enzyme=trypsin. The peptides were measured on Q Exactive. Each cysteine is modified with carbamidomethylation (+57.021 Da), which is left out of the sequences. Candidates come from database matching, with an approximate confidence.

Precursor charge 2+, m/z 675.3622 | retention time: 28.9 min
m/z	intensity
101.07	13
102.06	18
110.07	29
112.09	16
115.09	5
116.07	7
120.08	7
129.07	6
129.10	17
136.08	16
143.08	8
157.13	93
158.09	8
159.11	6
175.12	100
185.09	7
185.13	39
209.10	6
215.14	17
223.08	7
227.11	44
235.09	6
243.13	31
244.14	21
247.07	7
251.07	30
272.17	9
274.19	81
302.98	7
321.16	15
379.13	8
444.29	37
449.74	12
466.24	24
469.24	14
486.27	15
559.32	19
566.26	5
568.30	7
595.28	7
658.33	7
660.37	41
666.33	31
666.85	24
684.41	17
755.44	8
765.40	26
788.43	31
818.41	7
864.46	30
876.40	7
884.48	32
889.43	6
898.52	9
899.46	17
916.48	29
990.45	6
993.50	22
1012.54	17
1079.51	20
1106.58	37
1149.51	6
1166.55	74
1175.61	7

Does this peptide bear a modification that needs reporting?
No.

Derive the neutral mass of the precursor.
1348.710 Da, found by subtracting 1.00728 from the m/z and multiplying the difference by 2.

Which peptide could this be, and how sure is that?
SRLEVVAEQYR (confidence 99%)

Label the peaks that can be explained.
101.07: immonium Q
102.06: immonium E
112.09: immonium R-17
136.08: immonium Y
158.09: y1-17
175.12: y1
227.11: b2-17
244.14: b2
321.16: y2-17
466.24: y3
469.24: b4-17
486.27: b4
568.30: b5-17
595.28: y4
666.33: y5
666.85: parent-17^2
684.41: b6
755.44: b7
765.40: y6
864.46: y7
884.48: b8
993.50: y8
1012.54: b9
1106.58: y9
1175.61: b10

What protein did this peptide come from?
Coproporphyrin III ferrochelatase (cpfC, Q0RH75), residues 43 to 53.

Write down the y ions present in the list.
y1, y3, y4, y5, y6, y7, y8 and y9.